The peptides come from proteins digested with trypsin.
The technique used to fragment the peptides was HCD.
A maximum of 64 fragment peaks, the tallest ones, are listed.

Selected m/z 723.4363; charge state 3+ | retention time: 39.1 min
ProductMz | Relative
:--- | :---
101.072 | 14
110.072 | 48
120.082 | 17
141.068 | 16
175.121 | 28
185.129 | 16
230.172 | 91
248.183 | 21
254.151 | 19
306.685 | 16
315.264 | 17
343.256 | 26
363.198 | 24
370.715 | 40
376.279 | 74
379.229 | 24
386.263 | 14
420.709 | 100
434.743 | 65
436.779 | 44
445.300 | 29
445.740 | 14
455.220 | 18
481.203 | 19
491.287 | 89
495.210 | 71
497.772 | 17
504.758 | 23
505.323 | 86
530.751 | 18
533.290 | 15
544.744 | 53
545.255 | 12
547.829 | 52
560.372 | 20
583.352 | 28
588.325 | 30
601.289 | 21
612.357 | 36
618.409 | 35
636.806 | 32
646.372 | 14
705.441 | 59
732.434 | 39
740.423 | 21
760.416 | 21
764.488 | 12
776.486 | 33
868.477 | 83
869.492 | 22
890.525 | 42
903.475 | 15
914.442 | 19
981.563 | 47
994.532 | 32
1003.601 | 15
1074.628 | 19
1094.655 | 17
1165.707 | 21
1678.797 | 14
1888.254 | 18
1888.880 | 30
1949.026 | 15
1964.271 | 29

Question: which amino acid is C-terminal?
Lysine (K).

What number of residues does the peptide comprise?
It contains 16 residues.

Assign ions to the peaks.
{"y(1)+ +K[+229.1629]": 376.279, "y(2)+ +E": 505.323, "y(3)+ +I": 618.409, "y(4)+ +S": 705.441, "y(5)+ +A": 776.486, "y(6)+ +N": 890.525, "y(7)+ +L": 1003.601, "y(8)+ +A": 1074.628, "b(2)+ +[+229.1629]-VG": 386.263, "b(4)+ +PE": 612.357, "b(5)+ +Q": 740.423, "b(6)+ +Q": 868.477, "b(7)+ +I": 981.563, "b(8)+ +L": 1094.655, "b(9)+ +A": 1165.707, "immonium Q": 101.072, "intact tag": 230.172}

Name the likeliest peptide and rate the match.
{"[+229.1629]-VGPEQQILALNASIEK[+229.1629]": "very high"}

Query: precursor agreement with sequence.
The calculated m/z equals 723.4279; accordingly, the error equals +11.6 ppm.

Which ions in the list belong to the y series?
y1, y2, y3, y4, y5, y6, y7 and y8.